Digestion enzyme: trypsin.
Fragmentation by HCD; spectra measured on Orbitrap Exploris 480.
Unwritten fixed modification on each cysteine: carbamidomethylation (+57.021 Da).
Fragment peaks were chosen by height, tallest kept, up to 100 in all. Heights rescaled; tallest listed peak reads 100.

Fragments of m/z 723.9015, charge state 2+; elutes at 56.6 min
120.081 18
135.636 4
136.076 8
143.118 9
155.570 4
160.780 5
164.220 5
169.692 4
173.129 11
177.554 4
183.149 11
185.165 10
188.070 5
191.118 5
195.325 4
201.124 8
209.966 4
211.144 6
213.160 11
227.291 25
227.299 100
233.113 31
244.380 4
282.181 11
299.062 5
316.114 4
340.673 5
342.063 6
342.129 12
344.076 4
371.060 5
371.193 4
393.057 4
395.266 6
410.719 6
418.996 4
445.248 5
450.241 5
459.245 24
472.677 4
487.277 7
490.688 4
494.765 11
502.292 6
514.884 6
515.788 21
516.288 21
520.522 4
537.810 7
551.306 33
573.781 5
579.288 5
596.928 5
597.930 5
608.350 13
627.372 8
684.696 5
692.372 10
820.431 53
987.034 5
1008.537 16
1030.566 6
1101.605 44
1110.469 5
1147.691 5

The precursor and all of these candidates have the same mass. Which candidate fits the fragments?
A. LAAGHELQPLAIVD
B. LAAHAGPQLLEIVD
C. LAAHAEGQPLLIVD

Answer: A
Matched b and y ions per candidate: 12 for A, 3 for B and 4 for C.

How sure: 0.99
Annotation:
y2: 233.113
internal PLA: 282.181
internal ELQ: 371.193
internal PLAI: 395.266
b8²⁺: 410.719
b5: 450.241
b9²⁺: 459.245
b10²⁺: 515.788
b10²⁺ isotope: 516.288
b11²⁺: 551.306
b6: 579.288
y6: 627.372
b7: 692.372
b8: 820.431
b10: 1030.566
b11: 1101.605